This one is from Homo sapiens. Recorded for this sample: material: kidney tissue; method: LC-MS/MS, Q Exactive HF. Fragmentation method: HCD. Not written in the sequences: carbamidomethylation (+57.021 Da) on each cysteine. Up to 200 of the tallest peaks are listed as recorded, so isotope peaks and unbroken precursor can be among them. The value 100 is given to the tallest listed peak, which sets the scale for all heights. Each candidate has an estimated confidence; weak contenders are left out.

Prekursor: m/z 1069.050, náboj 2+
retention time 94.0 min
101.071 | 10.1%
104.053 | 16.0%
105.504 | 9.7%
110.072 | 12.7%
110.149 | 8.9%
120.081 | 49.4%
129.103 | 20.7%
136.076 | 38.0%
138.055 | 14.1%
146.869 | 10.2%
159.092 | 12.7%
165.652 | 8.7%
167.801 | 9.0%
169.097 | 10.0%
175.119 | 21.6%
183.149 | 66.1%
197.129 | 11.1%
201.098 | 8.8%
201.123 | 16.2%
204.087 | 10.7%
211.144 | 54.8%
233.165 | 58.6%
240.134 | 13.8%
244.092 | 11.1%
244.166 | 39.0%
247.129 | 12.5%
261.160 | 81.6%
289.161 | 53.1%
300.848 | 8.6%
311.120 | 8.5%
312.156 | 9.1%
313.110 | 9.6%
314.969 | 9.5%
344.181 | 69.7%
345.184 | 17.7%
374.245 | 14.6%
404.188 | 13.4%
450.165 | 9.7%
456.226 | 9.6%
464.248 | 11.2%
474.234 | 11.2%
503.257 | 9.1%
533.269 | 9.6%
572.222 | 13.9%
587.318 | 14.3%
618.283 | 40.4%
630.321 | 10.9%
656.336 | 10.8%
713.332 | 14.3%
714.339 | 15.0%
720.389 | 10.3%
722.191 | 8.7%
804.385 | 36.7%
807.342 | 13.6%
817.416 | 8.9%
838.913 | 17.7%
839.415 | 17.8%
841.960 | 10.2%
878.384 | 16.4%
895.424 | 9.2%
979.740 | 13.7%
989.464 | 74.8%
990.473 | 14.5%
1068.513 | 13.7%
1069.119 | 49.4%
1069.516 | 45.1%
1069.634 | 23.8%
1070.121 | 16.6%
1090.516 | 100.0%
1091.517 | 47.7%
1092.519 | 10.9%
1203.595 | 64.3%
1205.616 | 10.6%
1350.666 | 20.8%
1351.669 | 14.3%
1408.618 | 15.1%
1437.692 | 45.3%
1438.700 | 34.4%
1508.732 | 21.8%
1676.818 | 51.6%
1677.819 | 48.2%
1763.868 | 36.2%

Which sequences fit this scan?
FLLSPAASFITGQSVDVDGGR (99%)

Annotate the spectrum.
1090.516 is y11; 261.160 is b2; 989.464 is y10; 1203.595 is y12; 233.165 is a2; 289.161 is y3; 1676.818 is y17; 120.081 is F immonium; 1677.819 is y17 isotope; 1091.517 is y11 isotope; 1437.692 is y14; 618.283 is y6; 804.385 is y8; 1763.868 is y18; 1438.700 is y14 isotope; 1508.732 is y15; 175.119 is y1; 1350.666 is y13; 839.415 is y17++ isotope; 838.913 is y17++; 201.123 is int LS; 374.245 is b3; 990.473 is y10 isotope; 587.318 is int PAASFI; 1351.669 is y13 isotope; 240.134 is int PAA; 404.188 is y4; 474.234 is int PAASF; 1092.519 is y11 2nd isotope; 101.071 is Q immonium; 169.097 is int PA; 503.257 is y5

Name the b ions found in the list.
b2 and b3.

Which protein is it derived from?
Peroxisomal trans-2-enoyl-CoA reductase (PECR, Q9BY49), residues 245 to 265.

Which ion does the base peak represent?
That peak, m/z 1090.516, is y11: the last 11 residues (TGQSVDVDGGR), charge 1+.

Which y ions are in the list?
y1, y3, y4, y5, y6, y8, y10, y11, y12, y13, y14, y15, y17 and y18.